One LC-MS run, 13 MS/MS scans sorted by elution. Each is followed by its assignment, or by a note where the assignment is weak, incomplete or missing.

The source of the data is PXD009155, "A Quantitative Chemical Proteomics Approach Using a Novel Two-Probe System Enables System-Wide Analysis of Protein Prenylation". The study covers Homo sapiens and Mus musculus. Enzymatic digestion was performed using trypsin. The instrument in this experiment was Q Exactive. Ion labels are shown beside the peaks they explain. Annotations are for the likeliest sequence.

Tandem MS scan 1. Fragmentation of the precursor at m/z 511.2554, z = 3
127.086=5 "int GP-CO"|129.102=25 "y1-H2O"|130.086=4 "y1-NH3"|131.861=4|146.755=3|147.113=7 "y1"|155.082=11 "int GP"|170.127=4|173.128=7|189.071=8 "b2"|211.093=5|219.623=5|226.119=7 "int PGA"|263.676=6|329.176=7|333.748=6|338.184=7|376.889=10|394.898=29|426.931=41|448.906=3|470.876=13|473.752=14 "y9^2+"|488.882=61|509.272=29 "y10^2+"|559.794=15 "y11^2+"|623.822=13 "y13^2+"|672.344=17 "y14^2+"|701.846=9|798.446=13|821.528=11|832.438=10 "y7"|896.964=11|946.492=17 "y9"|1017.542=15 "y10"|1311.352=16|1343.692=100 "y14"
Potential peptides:
#1 MGPGATAGGAEK(cam)SNVK | 30%
#2 MGPGATAGGAE(cam)KSNVK | 10%

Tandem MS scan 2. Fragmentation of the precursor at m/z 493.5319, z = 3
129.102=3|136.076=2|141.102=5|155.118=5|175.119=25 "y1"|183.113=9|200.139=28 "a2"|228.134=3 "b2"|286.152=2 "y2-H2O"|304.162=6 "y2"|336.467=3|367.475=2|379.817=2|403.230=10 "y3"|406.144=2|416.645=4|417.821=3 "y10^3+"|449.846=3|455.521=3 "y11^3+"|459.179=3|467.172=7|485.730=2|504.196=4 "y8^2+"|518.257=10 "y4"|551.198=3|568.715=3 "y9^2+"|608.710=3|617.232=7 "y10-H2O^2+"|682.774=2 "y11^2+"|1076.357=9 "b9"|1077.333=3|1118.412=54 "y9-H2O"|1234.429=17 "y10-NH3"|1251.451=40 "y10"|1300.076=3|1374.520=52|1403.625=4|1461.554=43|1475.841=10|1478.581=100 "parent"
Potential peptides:
#1 NIDEHANEDVER + a calcium ion in place of two protons (+37.947 Da) (site open) | 90%

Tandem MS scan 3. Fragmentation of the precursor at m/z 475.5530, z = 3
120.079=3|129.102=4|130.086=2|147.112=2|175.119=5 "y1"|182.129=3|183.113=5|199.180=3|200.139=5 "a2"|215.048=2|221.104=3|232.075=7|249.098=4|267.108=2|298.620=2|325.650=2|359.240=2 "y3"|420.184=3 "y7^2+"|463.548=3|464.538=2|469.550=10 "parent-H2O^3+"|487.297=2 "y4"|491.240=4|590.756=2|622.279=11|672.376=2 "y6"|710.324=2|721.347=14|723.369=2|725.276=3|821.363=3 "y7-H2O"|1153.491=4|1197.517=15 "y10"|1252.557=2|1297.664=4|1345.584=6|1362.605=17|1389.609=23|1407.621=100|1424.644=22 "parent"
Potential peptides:
#1 QVTQEEGQQLAR with a calcium ion in place of two protons (+37.947 Da); the site is not settled | 75%

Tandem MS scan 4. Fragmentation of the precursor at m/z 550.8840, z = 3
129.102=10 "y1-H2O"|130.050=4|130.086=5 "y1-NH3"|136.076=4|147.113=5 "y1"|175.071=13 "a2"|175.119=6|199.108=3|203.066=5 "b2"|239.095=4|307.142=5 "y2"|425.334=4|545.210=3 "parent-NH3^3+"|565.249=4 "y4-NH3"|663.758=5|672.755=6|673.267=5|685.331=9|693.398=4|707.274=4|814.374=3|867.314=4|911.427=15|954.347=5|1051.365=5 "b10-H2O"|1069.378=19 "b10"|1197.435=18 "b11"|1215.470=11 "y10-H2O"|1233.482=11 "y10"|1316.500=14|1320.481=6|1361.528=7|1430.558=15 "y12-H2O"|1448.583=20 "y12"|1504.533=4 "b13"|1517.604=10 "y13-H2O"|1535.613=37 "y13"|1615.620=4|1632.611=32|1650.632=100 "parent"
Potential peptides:
#1 DSSQSPSQVDQFC(cam)K with a calcium ion in place of two protons (+37.947 Da); the site is not settled | 90%

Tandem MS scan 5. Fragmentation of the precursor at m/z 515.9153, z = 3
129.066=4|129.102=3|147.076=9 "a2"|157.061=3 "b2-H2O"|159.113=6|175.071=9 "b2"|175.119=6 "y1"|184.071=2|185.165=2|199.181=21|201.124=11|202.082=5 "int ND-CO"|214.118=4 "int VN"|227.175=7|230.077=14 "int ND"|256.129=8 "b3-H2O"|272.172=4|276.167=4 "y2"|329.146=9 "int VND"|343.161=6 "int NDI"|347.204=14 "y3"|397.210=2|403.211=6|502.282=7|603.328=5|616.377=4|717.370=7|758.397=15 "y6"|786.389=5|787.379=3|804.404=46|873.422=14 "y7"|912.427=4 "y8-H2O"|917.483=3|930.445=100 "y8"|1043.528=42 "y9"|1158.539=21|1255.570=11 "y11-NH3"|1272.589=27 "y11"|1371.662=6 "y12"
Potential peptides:
#1 SSVNDIGDD(-h2o)WKATR | 80%

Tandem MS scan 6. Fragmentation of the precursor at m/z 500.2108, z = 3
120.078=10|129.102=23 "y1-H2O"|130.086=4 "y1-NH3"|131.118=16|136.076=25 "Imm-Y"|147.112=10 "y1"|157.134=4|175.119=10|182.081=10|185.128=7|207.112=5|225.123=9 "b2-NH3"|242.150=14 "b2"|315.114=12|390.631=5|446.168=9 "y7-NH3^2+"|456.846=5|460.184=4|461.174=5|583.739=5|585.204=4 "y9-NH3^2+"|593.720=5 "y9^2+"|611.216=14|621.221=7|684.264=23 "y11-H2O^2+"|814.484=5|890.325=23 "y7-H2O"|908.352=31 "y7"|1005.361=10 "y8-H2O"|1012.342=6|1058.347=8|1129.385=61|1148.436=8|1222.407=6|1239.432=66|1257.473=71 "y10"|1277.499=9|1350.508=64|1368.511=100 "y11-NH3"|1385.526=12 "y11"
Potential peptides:
#1 IQAYDYLEC(cam)SAK plus a calcium ion in place of two protons (+37.947 Da), site not determined | 40%

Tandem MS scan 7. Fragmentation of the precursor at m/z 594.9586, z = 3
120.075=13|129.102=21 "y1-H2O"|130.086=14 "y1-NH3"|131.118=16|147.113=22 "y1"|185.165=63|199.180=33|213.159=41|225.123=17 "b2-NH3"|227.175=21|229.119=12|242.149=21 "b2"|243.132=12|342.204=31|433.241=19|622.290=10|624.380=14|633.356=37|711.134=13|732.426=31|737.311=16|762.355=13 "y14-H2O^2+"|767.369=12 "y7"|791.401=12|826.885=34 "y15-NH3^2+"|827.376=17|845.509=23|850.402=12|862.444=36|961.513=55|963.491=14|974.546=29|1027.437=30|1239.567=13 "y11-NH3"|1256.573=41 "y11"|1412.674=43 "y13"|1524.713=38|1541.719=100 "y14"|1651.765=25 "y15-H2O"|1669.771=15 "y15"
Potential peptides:
#1 IQEGVFDINNEANGIK with a sodium ion in place of a proton (+21.982 Da); the site is not settled | 40%

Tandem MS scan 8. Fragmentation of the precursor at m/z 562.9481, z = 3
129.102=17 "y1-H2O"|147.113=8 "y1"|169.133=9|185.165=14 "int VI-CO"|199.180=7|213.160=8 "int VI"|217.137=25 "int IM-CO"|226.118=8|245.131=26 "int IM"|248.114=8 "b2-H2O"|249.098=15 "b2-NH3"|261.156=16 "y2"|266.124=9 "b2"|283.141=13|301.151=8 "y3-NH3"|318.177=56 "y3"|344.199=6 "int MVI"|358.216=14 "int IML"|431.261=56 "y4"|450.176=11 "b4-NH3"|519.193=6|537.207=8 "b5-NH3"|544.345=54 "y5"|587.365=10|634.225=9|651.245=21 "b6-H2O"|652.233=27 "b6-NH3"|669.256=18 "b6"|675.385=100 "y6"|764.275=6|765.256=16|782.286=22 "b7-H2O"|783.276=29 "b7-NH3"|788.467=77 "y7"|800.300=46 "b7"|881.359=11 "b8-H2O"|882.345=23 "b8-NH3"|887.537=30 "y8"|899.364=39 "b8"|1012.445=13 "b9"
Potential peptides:
#1 QHSNSN(deam)MVIMLIGNK | 65%
#2 QHSN(deam)SNMVIMLIGNK | 30%

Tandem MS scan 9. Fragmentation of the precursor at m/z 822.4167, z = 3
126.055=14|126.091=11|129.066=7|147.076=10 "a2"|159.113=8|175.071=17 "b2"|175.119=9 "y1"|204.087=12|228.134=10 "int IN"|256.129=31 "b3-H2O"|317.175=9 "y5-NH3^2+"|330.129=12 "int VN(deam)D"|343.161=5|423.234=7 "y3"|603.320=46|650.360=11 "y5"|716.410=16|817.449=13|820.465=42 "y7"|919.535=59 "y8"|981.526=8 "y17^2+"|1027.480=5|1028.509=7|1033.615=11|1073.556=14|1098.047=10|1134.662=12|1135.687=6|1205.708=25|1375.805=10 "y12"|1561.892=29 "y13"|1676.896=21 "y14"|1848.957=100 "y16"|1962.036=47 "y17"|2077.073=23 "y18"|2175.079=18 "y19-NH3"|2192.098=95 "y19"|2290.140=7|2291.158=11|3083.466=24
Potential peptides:
#1 SSVN(deam)DIGDDWKATRVGINIFTR | 95%
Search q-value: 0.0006

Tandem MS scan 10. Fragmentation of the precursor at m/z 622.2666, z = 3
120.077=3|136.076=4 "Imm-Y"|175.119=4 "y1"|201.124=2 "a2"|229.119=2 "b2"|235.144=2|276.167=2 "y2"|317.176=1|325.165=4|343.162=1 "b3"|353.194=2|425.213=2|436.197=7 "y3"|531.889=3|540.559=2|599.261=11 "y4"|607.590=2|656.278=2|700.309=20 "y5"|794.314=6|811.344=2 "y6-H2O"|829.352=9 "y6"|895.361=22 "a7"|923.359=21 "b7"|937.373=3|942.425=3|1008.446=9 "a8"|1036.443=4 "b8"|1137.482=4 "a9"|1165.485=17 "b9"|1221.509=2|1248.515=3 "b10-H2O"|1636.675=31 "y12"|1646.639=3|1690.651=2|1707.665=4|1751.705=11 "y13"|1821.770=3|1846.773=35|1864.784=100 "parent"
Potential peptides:
#1 LDNWLNELETYC(cam)TR and a calcium ion in place of two protons (+37.947 Da), position not fixed by the fragments | 90%

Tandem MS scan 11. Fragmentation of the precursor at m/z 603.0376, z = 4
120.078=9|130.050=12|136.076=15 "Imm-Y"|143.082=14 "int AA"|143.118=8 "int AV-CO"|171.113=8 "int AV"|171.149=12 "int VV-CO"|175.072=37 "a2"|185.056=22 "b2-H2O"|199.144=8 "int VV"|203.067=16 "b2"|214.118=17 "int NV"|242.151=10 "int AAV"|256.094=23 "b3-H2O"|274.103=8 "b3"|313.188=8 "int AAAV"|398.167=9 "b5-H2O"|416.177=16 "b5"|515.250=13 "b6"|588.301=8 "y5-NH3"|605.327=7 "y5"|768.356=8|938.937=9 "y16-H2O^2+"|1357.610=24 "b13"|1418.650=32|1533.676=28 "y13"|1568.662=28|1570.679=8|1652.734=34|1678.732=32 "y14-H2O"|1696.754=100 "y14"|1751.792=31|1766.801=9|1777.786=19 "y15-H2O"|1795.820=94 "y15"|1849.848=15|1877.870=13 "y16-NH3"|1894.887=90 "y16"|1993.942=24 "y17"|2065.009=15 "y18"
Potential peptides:
#1 DSAAAVVVYDITNVNSFQQTTK with a calcium ion in place of two protons (+37.947 Da); the site is not settled | 90%

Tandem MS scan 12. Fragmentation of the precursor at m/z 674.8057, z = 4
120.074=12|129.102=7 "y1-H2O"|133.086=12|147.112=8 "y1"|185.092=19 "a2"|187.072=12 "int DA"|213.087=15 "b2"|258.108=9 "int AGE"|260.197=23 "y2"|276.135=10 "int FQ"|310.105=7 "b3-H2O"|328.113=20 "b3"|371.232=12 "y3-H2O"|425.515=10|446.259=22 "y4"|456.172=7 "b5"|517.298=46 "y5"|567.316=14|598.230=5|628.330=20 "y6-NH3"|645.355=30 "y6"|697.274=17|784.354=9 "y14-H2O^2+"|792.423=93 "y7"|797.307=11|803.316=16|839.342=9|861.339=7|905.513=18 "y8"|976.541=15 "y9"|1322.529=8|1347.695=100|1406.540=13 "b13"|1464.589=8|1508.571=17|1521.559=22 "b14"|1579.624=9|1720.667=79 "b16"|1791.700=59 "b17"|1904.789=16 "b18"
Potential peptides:
#1 DPDAGIDEAQVEQDAQALFQAGELK plus a calcium ion in place of two protons (+37.947 Da), site not determined | 90%

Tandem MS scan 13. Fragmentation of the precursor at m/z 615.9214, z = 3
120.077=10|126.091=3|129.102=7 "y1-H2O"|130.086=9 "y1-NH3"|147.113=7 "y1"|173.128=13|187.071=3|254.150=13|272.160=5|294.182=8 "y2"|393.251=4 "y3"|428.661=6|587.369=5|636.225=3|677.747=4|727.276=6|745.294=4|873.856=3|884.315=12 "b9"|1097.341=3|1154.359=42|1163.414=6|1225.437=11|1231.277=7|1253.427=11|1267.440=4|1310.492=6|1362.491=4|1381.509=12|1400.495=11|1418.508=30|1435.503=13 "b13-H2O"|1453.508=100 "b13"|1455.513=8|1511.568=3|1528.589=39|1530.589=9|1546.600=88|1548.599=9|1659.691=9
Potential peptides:
#1 GSIGAAS(ph)MEFC(cam)FDVFK | 20%
#2 GS(ph)IGAASMEFC(cam)FDVFK | 5%